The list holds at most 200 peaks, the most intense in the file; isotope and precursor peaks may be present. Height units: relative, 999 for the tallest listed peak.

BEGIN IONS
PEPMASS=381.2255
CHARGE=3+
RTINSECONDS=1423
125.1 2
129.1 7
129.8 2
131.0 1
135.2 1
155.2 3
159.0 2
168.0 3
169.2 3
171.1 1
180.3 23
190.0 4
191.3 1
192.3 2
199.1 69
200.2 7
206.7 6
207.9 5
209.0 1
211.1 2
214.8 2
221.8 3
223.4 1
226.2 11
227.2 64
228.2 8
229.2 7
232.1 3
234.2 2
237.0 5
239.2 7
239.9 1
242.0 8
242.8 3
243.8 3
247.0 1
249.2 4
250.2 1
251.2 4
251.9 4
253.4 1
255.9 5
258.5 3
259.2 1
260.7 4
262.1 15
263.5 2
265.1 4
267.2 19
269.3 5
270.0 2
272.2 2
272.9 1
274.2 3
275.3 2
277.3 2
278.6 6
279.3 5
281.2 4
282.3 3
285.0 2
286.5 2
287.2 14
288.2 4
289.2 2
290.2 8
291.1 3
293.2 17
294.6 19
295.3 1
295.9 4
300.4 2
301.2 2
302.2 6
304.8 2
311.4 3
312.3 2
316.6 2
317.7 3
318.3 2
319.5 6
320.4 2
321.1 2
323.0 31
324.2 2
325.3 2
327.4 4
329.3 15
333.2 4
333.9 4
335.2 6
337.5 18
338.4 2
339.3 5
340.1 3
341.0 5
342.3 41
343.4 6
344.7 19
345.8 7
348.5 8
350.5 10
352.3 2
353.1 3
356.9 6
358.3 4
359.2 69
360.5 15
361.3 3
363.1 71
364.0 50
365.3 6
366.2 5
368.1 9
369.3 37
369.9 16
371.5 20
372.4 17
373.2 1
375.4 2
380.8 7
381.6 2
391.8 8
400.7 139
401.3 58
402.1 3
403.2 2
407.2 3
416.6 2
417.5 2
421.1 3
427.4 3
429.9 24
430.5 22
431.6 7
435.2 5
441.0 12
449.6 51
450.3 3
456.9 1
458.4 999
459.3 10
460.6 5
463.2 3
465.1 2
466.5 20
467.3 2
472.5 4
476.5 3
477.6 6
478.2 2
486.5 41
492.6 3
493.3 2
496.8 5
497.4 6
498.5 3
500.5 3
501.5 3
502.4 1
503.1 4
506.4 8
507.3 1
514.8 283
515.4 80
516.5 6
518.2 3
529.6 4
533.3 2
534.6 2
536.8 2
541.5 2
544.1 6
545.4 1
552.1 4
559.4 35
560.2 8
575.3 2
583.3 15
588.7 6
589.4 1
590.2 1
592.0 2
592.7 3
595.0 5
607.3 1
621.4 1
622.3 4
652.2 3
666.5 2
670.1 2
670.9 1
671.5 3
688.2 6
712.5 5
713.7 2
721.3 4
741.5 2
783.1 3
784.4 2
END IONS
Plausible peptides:
1) LLDLKEAPSR (confidence 0.99)
Mods: none
Elemental formula: C50H88N14O16
Matched intensity: 56%
Source protein: Eukaryotic translation initiation factor 3 subunit A (Tb07.2F2.320, Q57VK2)
Protein positions: 368-377
Measured neutral mass: 1140.655 Da
Order taken from the database: L4-K5, E6-A7, P8-R10
Annotation: y(3) +PSR (359.2) | y(3)^2+ (180.3) | y(5) +EA (559.4) | y(7)^2+ +LK (400.7) | y(8)^2+ +D (458.4) | y(9)^2+ +L (514.8) | b(2) +LL (227.2) | a(2) (199.1)

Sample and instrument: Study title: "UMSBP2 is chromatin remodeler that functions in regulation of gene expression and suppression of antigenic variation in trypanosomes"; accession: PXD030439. The sample material stems from Trypanosoma brucei. Sample conditions: material: cell lysate; treatment: affinity pull-down with TbUMSBP2 bait; extract: high-salt eluate, SDS-PAGE gel band, tryptic digest. For digestion, trypsin was used. Instrument: LTQ Orbitrap, CID. Expect fragment mass errors of up to 0.5 m/z.